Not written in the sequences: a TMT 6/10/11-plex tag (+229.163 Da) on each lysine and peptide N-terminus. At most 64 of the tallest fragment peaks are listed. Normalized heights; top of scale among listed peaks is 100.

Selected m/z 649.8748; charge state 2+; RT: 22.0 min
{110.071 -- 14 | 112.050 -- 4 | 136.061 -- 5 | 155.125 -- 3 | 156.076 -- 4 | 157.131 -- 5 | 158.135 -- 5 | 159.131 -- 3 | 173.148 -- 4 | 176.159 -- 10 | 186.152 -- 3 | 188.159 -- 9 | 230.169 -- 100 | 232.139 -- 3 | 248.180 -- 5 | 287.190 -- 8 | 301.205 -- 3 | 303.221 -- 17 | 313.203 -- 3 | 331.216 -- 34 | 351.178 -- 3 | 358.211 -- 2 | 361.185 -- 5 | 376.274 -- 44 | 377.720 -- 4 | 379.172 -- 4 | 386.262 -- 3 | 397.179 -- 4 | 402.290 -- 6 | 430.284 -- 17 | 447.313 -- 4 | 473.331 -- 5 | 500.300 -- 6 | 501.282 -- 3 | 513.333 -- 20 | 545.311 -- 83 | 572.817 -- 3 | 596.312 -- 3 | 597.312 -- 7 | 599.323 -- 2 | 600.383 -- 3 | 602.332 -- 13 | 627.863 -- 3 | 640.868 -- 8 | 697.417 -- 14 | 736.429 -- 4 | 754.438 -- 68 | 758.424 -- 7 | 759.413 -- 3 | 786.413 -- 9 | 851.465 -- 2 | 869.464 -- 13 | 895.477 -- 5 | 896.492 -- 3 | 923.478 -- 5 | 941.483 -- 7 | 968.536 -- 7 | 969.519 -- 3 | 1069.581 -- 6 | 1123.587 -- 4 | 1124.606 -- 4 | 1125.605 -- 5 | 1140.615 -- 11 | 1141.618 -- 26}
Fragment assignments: {"whole tag": 230.169, "b3+": 545.311, "y5+": 754.438, "y1+": 376.274, "b1+": 331.216, "y2+": 513.333, "b2+": 430.284, "a1+": 303.221, "Imm-H": 110.071, "y4+": 697.417, "b4+": 602.332, "y6+": 869.464, "b6+": 786.413, "parent-H2O++": 640.868, "a6+": 758.424, "y7+": 968.536, "a2+": 402.290, "a7+": 895.477, "b7+": 923.478, "y5++": 377.720, "internal GPSH": 379.172, "y5-H2O+": 736.429}
Sequence: TVDGPSHK
Match probability: 90%
Modifications: only the fixed ones; Elemental formula: C51[13C]8H97N13[15N]2O17; Precursor mass error: -3.5 ppm; Neutral mass: 1297.735 Da

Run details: A single TMT-labelled proteomics run of an Erwinia sample, apparently testing acquisition settings (Top10 HCD, isolation width 2, stepped collision energy 45, 60 min gradient). The protein sample was treated with trypsin for digestion. Fragmentation used: HCD.